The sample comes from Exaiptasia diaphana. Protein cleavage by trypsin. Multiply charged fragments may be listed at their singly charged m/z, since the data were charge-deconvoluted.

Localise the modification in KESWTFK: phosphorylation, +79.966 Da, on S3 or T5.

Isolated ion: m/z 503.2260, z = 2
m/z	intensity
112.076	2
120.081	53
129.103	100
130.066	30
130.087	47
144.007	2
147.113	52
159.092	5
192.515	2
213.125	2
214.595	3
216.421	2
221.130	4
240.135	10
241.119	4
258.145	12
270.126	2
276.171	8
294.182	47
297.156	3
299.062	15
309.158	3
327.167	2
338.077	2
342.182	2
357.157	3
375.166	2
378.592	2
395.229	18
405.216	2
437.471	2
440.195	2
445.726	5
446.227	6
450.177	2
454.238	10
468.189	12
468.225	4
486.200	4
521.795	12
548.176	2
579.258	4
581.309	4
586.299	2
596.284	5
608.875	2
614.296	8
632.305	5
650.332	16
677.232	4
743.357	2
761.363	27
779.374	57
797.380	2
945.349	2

On the basis of y3 at 395.229 and y4 at 581.309, the site that fits is S3, not T5. The answer is S3, corresponding to KES[+79.9663]WTFK.

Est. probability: 99%
Ions assigned: imm F (120.08), y1-H2O (129.10), y1-NH3 (130.09), y1 (147.11), imm W (159.09), b2-H2O (240.14), b2-NH3 (241.12), b2 (258.15), y2-H2O (276.17), y2 (294.18), b3-H3PO4 (327.17), y3 (395.23), prec-H3PO4^2 (454.24), y4 (581.31), b5-H3PO4 (614.30), y5-H3PO4 (650.33), b6-H3PO4 (761.36), y6-H3PO4 (779.37)